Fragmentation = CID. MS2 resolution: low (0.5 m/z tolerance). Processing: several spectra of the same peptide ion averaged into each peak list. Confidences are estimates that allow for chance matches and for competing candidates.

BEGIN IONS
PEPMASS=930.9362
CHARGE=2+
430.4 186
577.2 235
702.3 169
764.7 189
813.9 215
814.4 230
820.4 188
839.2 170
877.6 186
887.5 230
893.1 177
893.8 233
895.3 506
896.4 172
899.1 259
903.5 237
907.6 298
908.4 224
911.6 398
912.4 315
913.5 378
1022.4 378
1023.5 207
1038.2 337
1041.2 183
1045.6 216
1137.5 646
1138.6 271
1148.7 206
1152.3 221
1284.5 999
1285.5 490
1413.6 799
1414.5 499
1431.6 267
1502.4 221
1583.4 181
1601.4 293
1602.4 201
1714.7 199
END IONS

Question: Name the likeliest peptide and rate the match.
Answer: SFNVEFDDSQDFAVLK
Conf.: 99%

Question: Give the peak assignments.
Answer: 430.4 -> y4, 820.4 -> y7 +QDF, 907.6 -> y8 +S, 1022.4 -> y9 +D, 1137.5 -> y10 +D, 1284.5 -> y11 +F, 1413.6 -> y12 +E, 813.9 -> y14(2+) +NV, 887.5 -> y15(2+) +F, 839.2 -> b7, 1041.2 -> b9 +DS, 1431.6 -> b12 +QDF, 1502.4 -> b13 +A, 1601.4 -> b14 +V, 1714.7 -> b15 +L, 1152.3 -> b10-NH3, 577.2 -> b5 or y5, 1023.5 -> y9 isotope, 1138.6 -> y10 isotope, 1285.5 -> y11 isotope, 1414.5 -> y12 isotope, 1602.4 -> b14 isotope

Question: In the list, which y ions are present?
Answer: y4, y7, y8, y9, y10, y11, y12, y14 and y15.

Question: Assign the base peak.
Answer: m/z 1284.5 is due to y11, that is, the last 11 residues (FDDSQDFAVLK), charge 1+.

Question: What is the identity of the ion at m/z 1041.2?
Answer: m/z 1041.2: b9, the first 9 residues (SFNVEFDDS), charge 1+.

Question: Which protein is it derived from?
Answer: Carbonic anhydrase 2 (Ca2, P27139), residues 65 to 80.